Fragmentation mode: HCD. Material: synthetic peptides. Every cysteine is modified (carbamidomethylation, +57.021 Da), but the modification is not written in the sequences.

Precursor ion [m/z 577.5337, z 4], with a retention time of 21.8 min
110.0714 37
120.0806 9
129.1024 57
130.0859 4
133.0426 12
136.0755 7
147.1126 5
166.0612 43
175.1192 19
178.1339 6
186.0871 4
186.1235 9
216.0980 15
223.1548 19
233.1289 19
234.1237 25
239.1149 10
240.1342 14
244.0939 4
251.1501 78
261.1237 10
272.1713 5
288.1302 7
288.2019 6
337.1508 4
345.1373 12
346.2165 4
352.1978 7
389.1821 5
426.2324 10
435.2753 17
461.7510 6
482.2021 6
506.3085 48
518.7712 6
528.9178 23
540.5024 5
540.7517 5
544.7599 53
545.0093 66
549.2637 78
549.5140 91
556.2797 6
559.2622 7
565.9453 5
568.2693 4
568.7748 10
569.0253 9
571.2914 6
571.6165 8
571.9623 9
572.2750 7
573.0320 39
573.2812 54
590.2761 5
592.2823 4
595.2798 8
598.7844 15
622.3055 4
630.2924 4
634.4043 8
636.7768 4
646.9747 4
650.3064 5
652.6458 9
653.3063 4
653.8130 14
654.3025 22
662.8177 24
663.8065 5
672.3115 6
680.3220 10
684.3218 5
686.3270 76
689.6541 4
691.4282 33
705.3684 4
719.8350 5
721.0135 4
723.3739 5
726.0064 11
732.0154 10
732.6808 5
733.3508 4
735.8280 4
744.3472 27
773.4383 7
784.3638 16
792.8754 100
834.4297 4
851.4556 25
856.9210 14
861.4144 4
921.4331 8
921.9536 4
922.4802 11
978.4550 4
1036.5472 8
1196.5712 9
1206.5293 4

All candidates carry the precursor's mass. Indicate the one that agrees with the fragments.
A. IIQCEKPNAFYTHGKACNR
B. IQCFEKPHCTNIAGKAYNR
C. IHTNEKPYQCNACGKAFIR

C, that is, IHTNEKPYQCNACGKAFIR. Matched b and y ions per candidate: 5 for A, 2 for B and 30 for C.

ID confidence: 99%
Marked peaks: 792.8754 = y13(2+) | 549.5140 = y18(4+) M+1 | 251.1501 = b2 | 549.2637 = y18(4+) | 686.3270 = y17(3+) | 573.2812 = prec-17(4+) | 506.3085 = y4 | 573.0320 = prec-18(4+) | 110.0714 = immonium H | 691.4282 = y6 | 744.3472 = y12(2+) | 851.4556 = y7 | 662.8177 = y11(2+) | 528.9178 = y13(3+) | 654.3025 = y11-17(2+) | 223.1548 = a2 | 175.1192 = y1 | 233.1289 = int. PY-28 | 435.2753 = y3 | 784.3638 = y13-17(2+) | 216.0980 = int. TN | 598.7844 = y10(2+) | 856.9210 = y14(2+) | 133.0426 = immonium C(cam) | 732.0154 = y18(3+) | 426.2324 = y7(2+) | 261.1237 = int. PY | 239.1149 = int. HT | 652.6458 = y16(3+) | 186.1235 = int. GK | 120.0806 = immonium F | 1196.5712 = y10 | 921.4331 = y15(2+) | 571.6165 = y14(3+) | 595.2798 = b5 | 634.4043 = y5 | 1036.5472 = y9 | 136.0755 = immonium Y | 352.1978 = b3 | 482.2021 = int. HTNE | 518.7712 = y9(2+) | 288.2019 = y2 | 461.7510 = y8(2+) | 556.2797 = b9(2+) | 389.1821 = int. PYQ | 723.3739 = b6 | 590.2761 = y10-17(2+) | 719.8350 = b12-18(2+) | 978.4550 = y16(2+) | 346.2165 = y6(2+) | 735.8280 = y12-17(2+) | 705.3684 = b6-18 | 834.4297 = y7-17 | 186.0871 = int. NA | 244.0939 = int. NE